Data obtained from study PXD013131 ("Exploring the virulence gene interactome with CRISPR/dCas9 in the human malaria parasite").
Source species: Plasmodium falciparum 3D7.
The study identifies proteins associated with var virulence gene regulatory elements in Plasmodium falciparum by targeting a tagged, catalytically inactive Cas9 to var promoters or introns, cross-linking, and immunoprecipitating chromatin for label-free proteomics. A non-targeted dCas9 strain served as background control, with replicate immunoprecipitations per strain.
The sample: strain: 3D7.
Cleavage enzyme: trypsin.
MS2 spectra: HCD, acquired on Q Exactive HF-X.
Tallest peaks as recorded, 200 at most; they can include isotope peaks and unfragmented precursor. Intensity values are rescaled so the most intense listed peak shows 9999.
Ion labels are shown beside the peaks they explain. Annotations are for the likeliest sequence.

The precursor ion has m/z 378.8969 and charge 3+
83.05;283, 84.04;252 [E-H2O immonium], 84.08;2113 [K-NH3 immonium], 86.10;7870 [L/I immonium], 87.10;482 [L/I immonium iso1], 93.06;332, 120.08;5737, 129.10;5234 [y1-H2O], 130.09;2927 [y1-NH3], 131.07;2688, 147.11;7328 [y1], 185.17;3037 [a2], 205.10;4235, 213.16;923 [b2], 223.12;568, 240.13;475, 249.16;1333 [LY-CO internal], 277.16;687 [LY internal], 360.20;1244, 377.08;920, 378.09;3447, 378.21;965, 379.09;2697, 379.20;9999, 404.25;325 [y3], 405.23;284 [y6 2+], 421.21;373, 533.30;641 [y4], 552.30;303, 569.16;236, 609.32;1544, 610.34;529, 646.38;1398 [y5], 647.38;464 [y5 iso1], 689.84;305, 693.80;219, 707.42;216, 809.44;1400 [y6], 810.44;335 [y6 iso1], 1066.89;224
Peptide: LVLYLEKEK
Match confidence: firm
Modifications: none
Elemental formula: C54H91N11O15
Theoretical neutral mass: 1133.6696 Da
Share of listed intensity explained: 50%
Bond coverage: 6 of 8
Species: Plasmodium falciparum
Precursor neutral mass: 1133.669 Da
Residues the ladder does not order: L1-V2, K7-E8